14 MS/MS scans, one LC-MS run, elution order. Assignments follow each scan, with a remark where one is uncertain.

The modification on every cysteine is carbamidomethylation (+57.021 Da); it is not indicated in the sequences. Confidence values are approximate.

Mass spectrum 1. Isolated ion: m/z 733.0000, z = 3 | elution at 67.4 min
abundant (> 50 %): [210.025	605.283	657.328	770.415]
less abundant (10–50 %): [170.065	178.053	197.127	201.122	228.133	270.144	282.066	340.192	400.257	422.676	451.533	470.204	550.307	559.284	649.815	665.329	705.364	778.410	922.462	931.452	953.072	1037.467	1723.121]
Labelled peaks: {"550.307": "y4", "665.329": "y5", "778.410": "y6", "922.462": "y8", "657.328": "b6", "770.415": "b7"}
Assignment: NRGVTEICN[Deamidated]DDGSIDQQFK 0.50; or NRGVTEICNDDGSIDQQFK isolated at M+1 0.40

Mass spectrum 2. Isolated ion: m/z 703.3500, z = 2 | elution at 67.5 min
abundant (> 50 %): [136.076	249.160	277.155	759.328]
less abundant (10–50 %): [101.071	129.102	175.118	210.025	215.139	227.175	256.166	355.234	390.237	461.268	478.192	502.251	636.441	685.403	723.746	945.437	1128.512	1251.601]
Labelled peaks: {"502.251": "y4", "759.328": "y6", "277.155": "b2", "390.237": "b3", "461.268": "b4", "129.102": "y1-H2O", "249.160": "a2", "227.175": "LL internal", "256.166": "LAA internal", "136.076": "imm Y"}
Assignment: YLLAANPCPEEK isolated at M+1 0.90

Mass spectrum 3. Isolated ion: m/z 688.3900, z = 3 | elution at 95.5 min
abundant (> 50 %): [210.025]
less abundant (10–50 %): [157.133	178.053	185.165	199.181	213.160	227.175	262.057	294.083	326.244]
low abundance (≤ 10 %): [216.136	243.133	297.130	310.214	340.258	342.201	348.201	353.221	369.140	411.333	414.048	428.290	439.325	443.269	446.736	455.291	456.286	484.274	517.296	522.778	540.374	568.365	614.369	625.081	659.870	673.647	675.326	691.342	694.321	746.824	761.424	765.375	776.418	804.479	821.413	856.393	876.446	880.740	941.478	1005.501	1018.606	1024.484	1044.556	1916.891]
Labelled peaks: {"428.290": "y4", "614.369": "y5", "1044.556": "y9", "522.778": "y9++", "216.136": "b2", "1018.606": "b9"}
Assignment: SKPIHKVDIPAFDWPIAK isolated at M+1 0.85

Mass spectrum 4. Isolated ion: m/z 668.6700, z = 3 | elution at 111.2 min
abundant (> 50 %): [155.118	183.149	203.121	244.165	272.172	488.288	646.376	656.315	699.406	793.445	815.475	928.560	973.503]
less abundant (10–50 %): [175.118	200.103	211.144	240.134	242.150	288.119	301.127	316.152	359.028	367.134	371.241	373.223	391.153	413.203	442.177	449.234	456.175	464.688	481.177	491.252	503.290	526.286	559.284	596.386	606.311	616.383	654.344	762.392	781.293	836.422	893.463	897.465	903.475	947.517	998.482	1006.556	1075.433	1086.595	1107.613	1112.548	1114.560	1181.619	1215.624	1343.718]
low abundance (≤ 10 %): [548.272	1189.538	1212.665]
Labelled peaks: {"244.165": "y2", "488.288": "y4", "616.383": "y5", "815.475": "y7", "928.560": "y8", "367.134": "b3", "481.177": "b4", "781.293": "b6", "391.153": "b6++", "464.688": "b7++", "1075.433": "b8", "373.223": "y3-H2O", "456.175": "b7-NH3++"}
Assignment: DNHNWNFFLAQKPFPK isolated at M+1 0.99

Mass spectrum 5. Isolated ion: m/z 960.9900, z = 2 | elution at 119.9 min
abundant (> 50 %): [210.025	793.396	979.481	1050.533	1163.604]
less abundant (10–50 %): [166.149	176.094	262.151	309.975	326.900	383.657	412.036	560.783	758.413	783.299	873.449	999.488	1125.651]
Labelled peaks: {"262.151": "y2", "793.396": "y7", "979.481": "y9", "1050.533": "y10", "1163.604": "y11"}
Assignment: ATEQEVVLASVPATFDSR isolated at M+1 0.90

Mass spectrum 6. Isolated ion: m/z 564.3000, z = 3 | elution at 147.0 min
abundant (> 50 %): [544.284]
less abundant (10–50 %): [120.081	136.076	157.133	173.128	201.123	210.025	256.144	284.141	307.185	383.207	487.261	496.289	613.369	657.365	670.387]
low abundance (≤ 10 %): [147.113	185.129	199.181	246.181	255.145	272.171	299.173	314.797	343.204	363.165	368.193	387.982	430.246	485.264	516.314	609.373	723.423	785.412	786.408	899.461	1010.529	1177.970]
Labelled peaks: {"272.171": "y2", "343.204": "y3", "487.261": "y5", "544.284": "y6", "657.365": "y7", "786.408": "y8", "201.123": "b2", "255.145": "y2-NH3", "1010.529": "y10-H2O", "173.128": "a2", "299.173": "AQV internal", "363.165": "YAQ internal", "136.076": "imm Y"}
Assignment: SIYAQVLEEIGGSAPR isolated at M+1 0.98

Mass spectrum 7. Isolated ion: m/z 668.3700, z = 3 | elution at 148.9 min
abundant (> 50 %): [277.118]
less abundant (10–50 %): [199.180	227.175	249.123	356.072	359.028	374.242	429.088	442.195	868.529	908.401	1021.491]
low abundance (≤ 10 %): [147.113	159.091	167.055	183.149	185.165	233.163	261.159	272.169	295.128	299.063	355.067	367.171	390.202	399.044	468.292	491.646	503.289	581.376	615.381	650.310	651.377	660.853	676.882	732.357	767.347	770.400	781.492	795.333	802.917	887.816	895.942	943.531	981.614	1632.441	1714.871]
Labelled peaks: {"147.113": "y1", "468.292": "y4", "581.376": "y5", "781.492": "y7", "868.529": "y8", "981.614": "y9", "795.333": "b6", "908.401": "b7", "1021.491": "b8"}
Assignment: FRAECMLILSSIIHLAK isolated at M+1 0.99

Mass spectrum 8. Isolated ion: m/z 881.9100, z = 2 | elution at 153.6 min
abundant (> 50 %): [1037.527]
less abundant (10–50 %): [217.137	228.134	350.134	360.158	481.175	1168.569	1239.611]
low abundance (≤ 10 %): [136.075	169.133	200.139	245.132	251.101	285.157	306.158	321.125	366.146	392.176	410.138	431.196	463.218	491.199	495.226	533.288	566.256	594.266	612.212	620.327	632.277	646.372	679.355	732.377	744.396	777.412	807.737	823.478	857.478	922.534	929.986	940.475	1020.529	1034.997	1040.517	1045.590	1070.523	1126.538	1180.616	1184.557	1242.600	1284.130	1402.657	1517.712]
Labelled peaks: {"306.158": "y2", "533.288": "y4", "646.372": "y5", "777.412": "y6", "940.475": "y7", "1037.527": "y8", "1168.569": "y9", "1239.611": "y10", "1402.657": "y11", "1517.712": "y12", "245.132": "b2", "360.158": "b3", "594.266": "b5", "217.137": "a2", "200.139": "QV-CO internal", "228.134": "QV internal", "350.134": "DYA internal", "366.146": "YAM internal", "410.138": "MDY internal", "481.175": "MDYA internal", "732.377": "PYMIQV internal", "136.075": "imm Y"}
Assignment: IMDYAMPYMIQVMR isolated at M+1 0.99

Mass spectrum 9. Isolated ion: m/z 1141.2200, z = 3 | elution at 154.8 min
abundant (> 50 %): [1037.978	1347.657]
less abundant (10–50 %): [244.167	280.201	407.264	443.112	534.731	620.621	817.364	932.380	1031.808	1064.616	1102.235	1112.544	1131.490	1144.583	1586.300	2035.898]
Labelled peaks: {"244.167": "y2", "817.364": "y7", "932.380": "y8", "1131.490": "y10", "1037.978": "y19++", "1347.657": "b13", "407.264": "PPLV internal"}
Assignment: SGIFPTGYPNAELPPLVSTN[Deamidated]SFAQDQGNCNPK 0.55; or SGIFPTGYPNAELPPLVSTNSFAQDQGNCNPK isolated at M+1 0.05

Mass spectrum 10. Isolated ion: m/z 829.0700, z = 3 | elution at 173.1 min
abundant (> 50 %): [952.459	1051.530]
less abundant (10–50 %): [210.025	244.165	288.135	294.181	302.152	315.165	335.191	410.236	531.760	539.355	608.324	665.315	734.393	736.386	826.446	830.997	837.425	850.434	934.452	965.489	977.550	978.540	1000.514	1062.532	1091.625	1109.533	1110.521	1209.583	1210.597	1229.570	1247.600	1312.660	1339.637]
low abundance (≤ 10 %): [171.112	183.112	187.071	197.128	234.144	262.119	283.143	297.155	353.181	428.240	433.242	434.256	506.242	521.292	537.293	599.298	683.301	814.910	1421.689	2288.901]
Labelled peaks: {"234.144": "y2", "335.191": "y3", "434.256": "y4", "521.292": "y5", "608.324": "y6", "736.386": "y7", "837.425": "y8", "952.459": "y9", "1051.530": "y10", "315.165": "b4", "1247.600": "b12", "934.452": "y9-H2O", "297.155": "b4-H2O", "410.236": "b5-H2O", "262.119": "FN internal", "288.135": "TW internal"}
Assignment: SVGALWFNAAETWVDTQSSVTSK isolated at M+1 0.90; or SVGALWFN[Deamidated]AAETWVDTQSSVTSK 0.10

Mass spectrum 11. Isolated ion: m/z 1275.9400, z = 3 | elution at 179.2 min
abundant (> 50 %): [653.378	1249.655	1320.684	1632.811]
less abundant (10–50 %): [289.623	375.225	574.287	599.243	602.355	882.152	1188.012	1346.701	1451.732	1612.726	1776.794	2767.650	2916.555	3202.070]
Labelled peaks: {"375.225": "y3", "602.355": "y5", "1249.655": "y10", "1320.684": "y11", "1451.732": "y12", "1612.726": "b14"}
Assignment: ILEFAEVHQNACAEYGPCGNLMAGYWLQNLIDK isolated at M+1 0.40; or ILEFAEVHQNACAEYGPCGN[Deamidated]LMAGYWLQNLIDK 0.10; or ILEFAEVHQN[Deamidated]ACAEYGPCGNLMAGYWLQNLIDK 0.10

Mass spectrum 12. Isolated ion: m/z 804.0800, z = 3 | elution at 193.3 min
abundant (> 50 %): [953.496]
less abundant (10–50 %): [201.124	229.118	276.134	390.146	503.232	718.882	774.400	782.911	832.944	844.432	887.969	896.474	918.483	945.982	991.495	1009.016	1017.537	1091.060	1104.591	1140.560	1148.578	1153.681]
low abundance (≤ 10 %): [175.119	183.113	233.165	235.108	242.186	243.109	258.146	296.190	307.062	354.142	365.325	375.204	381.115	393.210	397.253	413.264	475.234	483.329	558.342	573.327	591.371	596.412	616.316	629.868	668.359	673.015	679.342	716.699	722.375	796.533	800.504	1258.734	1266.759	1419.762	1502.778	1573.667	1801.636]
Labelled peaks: {"175.119": "y1", "591.371": "y4", "296.190": "y4++", "668.359": "y10++", "718.882": "y11++", "782.911": "y12++", "896.474": "y14++", "953.496": "y15++", "1091.060": "y17++", "1148.578": "y18++", "229.118": "b2", "774.400": "y12-NH3++", "887.969": "y14-NH3++", "1009.016": "y16-NH3++", "201.124": "a2", "243.109": "QN internal", "276.134": "FQ internal"}
Assignment: IDFQNQVQTLMEELEFLRR isolated at M+1 0.99

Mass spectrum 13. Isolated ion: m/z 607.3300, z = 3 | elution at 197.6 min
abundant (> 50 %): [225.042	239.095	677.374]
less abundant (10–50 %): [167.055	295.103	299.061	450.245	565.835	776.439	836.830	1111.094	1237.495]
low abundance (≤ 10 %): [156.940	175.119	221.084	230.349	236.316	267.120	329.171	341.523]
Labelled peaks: {"175.119": "y1", "450.245": "y4", "677.374": "y7", "776.439": "y8"}
Assignment: SPDLPFVSSIVGGLFAGR isolated at M+1 0.60

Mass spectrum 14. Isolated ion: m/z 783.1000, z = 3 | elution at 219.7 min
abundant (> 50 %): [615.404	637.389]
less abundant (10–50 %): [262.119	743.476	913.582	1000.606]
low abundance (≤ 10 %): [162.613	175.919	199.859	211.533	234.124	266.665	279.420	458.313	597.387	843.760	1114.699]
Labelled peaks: {"458.313": "y4", "743.476": "y7", "913.582": "y9", "1000.606": "y10", "262.119": "b2", "234.124": "a2"}
Assignment: NFSPSVILSCAGLSGITALLGIR isolated at M+1 0.60

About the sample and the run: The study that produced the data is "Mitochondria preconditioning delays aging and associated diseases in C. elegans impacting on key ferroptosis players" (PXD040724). The biological material was derived from Caenorhabditis elegans. About 4000 worms per sample lysed with a TissueLyser II, in-solution tryptic digestion, micro-SPE clean-up, LC-MS/MS on a Q Exactive. The sample: material: whole worms; extract: tryptic digest of worm lysate. Protease used: trypsin. Instrument of acquisition: Q Exactive.